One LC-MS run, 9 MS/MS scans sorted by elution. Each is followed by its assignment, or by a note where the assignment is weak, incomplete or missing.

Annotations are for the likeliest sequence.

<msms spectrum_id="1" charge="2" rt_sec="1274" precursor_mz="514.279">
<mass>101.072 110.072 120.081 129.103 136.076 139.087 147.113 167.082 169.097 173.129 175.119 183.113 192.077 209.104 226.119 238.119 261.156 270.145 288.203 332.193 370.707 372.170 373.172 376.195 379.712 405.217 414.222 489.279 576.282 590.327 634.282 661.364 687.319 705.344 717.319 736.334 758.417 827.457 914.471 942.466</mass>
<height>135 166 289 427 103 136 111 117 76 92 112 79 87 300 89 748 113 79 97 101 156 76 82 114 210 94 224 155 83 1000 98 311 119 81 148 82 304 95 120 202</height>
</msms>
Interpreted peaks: 175.12 [y1] | 376.20 [y3] | 489.28 [y4] | 590.33 [y5] | 661.36 [y6] | 758.42 [y7] | 379.71 [y7 2+] | 414.22 [y8 2+] | 914.47 [y9] | 270.15 [b3] | 370.71 [y7-H2O 2+] | 405.22 [y8-H2O 2+] | 183.11 [b2-H2O] | 173.13 [a2] | 139.09 [internal S[Dehydrated]P-CO] | 167.08 [internal S[Dehydrated]P] | 169.10 [internal PA] | 238.12 [internal S[Dehydrated]PA]
Peptide call: LSS[Dehydrated]PATLNSR
ID confidence: fair, 70%
Other possibilities: LS[Dehydrated]SPATLNSR (speculative, 20%)

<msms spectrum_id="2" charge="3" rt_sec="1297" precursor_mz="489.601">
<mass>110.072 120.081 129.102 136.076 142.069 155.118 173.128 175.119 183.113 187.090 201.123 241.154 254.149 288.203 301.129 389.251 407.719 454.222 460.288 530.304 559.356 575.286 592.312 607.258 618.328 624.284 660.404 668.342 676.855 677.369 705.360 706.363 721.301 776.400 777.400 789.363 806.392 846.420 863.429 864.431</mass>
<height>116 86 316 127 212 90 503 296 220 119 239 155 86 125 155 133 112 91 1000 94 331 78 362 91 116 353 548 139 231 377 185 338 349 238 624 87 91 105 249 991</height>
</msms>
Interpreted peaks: 559.36 [y5] | 660.40 [y6] | 676.86 [y12 2+] | 705.36 [b6] | 806.39 [b7] | 454.22 [b8 2+] | 129.10 [y1-H2O] | 668.34 [y12-NH3 2+] | 789.36 [b7-NH3] | 120.08 [Imm-F] | 706.36 [b6 M+1]
Peptide call: IC[Carbamidomethyl]GRAFTTKGNLK as its M+1 isotope
ID confidence: tentative, 50%
Other possibilities: something unlisted (tentative, 50%)

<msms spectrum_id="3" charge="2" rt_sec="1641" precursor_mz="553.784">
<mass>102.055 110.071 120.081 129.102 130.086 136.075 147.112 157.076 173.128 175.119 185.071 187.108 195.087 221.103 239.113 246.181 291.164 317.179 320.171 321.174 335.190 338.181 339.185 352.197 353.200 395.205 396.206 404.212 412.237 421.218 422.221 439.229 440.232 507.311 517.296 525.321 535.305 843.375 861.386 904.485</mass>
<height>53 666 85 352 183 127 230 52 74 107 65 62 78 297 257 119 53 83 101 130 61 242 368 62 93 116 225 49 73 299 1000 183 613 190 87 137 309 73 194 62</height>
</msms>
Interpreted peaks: 147.11 [y1] | 246.18 [y2] | 904.49 [y7] | 861.39 [b6] | 129.10 [y1-H2O] | 130.09 [y1-NH3] | 843.38 [b6-H2O] | 102.06 [Imm-E] | 120.08 [Imm-F]
Peptide call: W[Oxidation]ERPFEVK
ID confidence: tentative, 40%
Other possibilities: something unlisted (tentative, 60%)

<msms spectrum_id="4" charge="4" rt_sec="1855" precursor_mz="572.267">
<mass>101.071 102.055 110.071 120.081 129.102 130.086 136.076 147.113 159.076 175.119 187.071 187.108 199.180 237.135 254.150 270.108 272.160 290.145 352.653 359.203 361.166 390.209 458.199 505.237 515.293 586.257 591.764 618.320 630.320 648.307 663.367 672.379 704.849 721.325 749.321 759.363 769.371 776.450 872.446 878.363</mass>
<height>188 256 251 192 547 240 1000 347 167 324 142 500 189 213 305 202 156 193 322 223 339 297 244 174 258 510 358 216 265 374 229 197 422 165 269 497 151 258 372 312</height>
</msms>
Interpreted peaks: 147.11 [y1] | 129.10 [y1-H2O] | 130.09 [y1-NH3] | 102.06 [Imm-E] | 120.08 [Imm-F] | 136.08 [Imm-Y]
Peptide call: TFM[Oxidation]IDEILSKETC[Carbamidomethyl]DYFEK as its M+1 isotope
ID confidence: speculative, 35%
Other possibilities: TQPPEEETLSQAPESEEEQK (speculative, 15%); something unlisted (tentative, 50%)

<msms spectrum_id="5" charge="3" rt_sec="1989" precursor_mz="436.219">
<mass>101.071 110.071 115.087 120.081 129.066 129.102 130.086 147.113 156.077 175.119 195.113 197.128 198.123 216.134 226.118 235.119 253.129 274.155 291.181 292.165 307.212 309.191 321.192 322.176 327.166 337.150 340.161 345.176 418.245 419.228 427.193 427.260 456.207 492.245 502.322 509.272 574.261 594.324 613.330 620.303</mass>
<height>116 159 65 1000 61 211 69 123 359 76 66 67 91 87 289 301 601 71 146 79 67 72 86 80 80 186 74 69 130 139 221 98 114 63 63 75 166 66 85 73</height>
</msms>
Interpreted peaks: 156.08 [y1] | 253.13 [y2] | 340.16 [y3] | 427.19 [y4] | 574.26 [y5] | 216.13 [b2] | 345.18 [b3] | 492.25 [b4] | 620.30 [b5] | 235.12 [y2-H2O] | 198.12 [b2-H2O] | 327.17 [b3-H2O] | 101.07 [Imm-Q] | 110.07 [Imm-H] | 120.08 [Imm-F]
Peptide call: SKEFQLFSSPH
ID confidence: firm, 99%
Other possibilities: n/a

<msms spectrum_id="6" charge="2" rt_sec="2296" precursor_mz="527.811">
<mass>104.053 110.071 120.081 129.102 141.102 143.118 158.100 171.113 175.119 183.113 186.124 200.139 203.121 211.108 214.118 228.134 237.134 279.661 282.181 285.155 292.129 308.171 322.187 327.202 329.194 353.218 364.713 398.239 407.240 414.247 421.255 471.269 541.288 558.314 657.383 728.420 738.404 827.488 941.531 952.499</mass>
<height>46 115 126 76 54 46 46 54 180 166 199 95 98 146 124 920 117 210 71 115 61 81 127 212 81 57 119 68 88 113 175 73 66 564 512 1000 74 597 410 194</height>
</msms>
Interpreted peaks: 175.12 [y1] | 322.19 [y2] | 421.26 [y3] | 558.31 [y4] | 279.66 [y4 2+] | 657.38 [y5] | 329.19 [y5 2+] | 728.42 [y6] | 364.71 [y6 2+] | 827.49 [y7] | 414.25 [y7 2+] | 941.53 [y8] | 471.27 [y8 2+] | 228.13 [b2] | 327.20 [b3] | 398.24 [b4] | 541.29 [y4-NH3] | 211.11 [b2-NH3] | 200.14 [a2] | 143.12 [internal VA-CO] | 171.11 [internal VA] | 186.12 [internal NV-CO] | 214.12 [internal NV] | 237.13 [internal VH] | 285.16 [internal NVA] | 308.17 [internal AVH] | 407.24 [internal VAVH] | 110.07 [Imm-H] | 120.08 [Imm-F]
Peptide call: INVAVHVFR
ID confidence: firm, 99%
Other possibilities: n/a

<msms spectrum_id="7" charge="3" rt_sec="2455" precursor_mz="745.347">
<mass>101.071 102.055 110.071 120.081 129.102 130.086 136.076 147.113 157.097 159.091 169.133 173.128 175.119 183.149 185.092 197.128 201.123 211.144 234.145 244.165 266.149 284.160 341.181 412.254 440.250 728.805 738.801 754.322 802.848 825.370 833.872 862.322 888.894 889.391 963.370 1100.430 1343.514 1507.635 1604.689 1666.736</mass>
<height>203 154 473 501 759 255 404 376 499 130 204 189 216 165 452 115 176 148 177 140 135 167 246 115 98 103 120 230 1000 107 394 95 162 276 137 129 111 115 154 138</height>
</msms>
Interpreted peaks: 147.11 [y1] | 234.15 [y2] | 862.32 [y7] | 963.37 [y8] | 1100.43 [y9] | 1343.51 [y11] | 728.81 [y12 2+] | 1666.74 [y14] | 833.87 [y14 2+] | 185.09 [b2] | 284.16 [b3] | 341.18 [b4] | 440.25 [b5] | 129.10 [y1-H2O] | 130.09 [y1-NH3] | 888.89 [y15-H2O 2+] | 889.39 [y15-NH3 2+] | 266.15 [b3-H2O] | 157.10 [a2] | 412.25 [a5] | 169.13 [internal PV-CO] | 183.15 [internal PI-CO] | 197.13 [internal PV] | 211.14 [internal PI] | 101.07 [Imm-Q] | 102.06 [Imm-E] | 110.07 [Imm-H] | 120.08 [Imm-F]
Peptide call: SPVGVQPILNEHTFC[Cysteinyl]AGMSK
ID confidence: good, 85%
Other possibilities: something unlisted (speculative, 15%)

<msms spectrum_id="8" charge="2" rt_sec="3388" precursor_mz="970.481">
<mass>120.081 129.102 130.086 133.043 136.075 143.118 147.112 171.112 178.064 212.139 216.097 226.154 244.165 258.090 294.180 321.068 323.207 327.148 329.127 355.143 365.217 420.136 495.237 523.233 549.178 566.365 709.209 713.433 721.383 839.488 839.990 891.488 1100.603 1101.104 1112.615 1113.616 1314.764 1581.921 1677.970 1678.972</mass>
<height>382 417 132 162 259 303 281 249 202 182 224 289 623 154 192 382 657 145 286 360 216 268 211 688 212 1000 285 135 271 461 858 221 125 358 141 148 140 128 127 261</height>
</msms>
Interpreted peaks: none
Peptide call: unidentified

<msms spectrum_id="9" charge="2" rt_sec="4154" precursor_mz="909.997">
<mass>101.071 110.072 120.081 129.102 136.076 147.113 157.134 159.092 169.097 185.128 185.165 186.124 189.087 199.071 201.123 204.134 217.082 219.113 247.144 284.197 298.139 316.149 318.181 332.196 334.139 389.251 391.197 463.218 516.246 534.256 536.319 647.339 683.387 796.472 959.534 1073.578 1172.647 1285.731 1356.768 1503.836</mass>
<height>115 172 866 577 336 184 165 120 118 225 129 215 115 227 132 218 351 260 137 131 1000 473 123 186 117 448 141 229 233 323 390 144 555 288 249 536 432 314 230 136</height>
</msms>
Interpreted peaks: 147.11 [y1] | 204.13 [y2] | 389.25 [y3] | 536.32 [y4] | 683.39 [y5] | 796.47 [y6] | 959.53 [y7] | 1073.58 [y8] | 1172.65 [y9] | 1285.73 [y10] | 1356.77 [y11] | 1503.84 [y12] | 217.08 [b2] | 316.15 [b3] | 463.22 [b4] | 534.26 [b5] | 647.34 [b6] | 129.10 [y1-H2O] | 186.12 [y2-H2O] | 199.07 [b2-H2O] | 298.14 [b3-H2O] | 516.25 [b5-H2O] | 189.09 [a2] | 157.13 [internal AL-CO] | 185.13 [internal AL] | 201.12 [internal TV] | 219.11 [internal FA] | 247.14 [internal VF] | 284.20 [internal ALV] | 318.18 [internal VFA] | 332.20 [internal FAL] | 391.20 [internal NYI] | 120.08 [Imm-F] | 136.08 [Imm-Y]
Peptide call: DTVFALVNYIFFK[Carbamidomethyl]GK
ID confidence: good, 90%
Other possibilities: n/a

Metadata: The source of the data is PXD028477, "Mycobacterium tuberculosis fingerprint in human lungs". The study covers Homo sapiens and Mycobacterium tuberculosis H37Rv. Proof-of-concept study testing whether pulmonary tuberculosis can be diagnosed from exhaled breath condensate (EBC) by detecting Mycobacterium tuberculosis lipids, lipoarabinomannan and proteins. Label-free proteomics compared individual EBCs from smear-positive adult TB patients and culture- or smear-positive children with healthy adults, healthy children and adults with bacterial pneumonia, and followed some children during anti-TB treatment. Proteins were cut into peptides with trypsin. Tandem mass spectra were obtained on Q Exactive HF-X.